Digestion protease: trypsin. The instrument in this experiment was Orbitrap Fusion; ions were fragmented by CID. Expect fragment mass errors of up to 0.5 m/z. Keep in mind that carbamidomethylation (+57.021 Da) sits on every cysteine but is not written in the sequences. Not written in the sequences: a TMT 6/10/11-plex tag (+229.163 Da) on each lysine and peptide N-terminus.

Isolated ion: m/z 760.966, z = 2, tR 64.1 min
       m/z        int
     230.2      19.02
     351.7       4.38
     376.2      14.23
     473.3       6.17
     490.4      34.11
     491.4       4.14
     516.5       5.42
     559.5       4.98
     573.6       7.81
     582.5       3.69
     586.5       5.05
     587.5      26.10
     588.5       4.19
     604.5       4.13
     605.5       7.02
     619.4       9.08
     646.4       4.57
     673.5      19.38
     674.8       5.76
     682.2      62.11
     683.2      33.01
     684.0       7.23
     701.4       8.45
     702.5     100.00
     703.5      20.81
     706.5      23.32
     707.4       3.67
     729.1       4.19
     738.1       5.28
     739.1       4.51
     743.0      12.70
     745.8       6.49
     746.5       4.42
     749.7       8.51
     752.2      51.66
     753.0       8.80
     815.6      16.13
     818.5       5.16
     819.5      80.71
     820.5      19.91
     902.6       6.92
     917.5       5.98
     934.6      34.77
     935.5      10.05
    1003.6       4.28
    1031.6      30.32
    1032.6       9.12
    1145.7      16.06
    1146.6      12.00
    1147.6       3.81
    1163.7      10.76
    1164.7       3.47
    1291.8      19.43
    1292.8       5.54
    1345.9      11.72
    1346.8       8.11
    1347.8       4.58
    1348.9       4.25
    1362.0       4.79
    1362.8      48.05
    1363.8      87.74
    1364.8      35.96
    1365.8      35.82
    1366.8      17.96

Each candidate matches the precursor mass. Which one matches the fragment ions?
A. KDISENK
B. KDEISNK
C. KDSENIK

Option A, KDISENK. b and y ions matched: 14 for A, 11 for B and 9 for C.

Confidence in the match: 99%
Annotation: 376.2 y1 | 490.4 y2 | 619.4 y3 | 706.5 y4 | 819.5 y5 | 934.6 y6 | 587.5 b1 | 702.5 b2 | 815.6 b3 | 902.6 b4 | 1031.6 b5 | 1145.7 b6 | 473.3 y2-17 | 917.5 y6-17 | 559.5 a1 | 1003.6 a5 | 752.2 p-18^2+ | 491.4 y2 isotope | 588.5 b1 isotope | 703.5 b2 isotope | 707.4 y4 isotope | 820.5 y5 isotope | 935.5 y6 isotope | 1032.6 b5 isotope | 1146.6 b6 isotope